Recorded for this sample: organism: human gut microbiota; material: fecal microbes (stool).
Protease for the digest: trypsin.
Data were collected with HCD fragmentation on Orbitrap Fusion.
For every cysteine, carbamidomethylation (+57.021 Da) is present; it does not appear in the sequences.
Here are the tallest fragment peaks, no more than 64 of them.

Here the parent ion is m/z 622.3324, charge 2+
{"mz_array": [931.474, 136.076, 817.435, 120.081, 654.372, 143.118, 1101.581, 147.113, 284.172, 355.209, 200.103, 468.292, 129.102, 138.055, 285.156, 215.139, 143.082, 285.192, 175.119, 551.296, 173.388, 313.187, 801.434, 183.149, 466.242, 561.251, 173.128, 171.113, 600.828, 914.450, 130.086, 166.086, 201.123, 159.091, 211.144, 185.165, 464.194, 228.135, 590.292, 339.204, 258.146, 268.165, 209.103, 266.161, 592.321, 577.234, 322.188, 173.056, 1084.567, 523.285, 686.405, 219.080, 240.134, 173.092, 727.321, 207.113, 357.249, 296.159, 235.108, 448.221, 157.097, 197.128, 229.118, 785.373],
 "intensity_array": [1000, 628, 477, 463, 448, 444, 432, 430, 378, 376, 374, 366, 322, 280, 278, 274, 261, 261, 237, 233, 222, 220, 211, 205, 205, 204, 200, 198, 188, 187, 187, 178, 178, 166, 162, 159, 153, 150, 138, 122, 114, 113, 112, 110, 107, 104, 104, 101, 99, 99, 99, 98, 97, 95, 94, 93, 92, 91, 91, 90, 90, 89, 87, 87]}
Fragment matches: y1-H2O (129.102); y1-NH3 (130.086); Y immonium (136.076); b1 (143.082); GI-CO internal (143.118); y1 (147.113); W immonium (159.091); GI internal (171.113); b2 (200.103); AH internal (209.103); IN internal (228.135); y2-H2O (266.161); y2 (284.172); GIN internal (285.156); a3 (285.192); b3 (313.187); LAH internal (322.188); y3 (355.209); GINY internal (448.221); NYW internal (464.194); y7^2 (466.242); y4 (468.292); y9^2 (551.296); b5 (590.292); y5 (654.372); y6 (817.435); y7-NH3 (914.450); y7 (931.474); y9-NH3 (1084.567); y9 (1101.581)
Match: (carb)-VGINYWLAHK
Estimated confidence: 0.90
Other possibilities: -
Modifications: carbamylation on the N-terminus
Calculated mass: 1242.6509 Da
Mass error: -0.6 ppm
Explained intensity: 63%
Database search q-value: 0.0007
Precursor neutral mass: 1242.650 Da
Residues the ladder does not order: none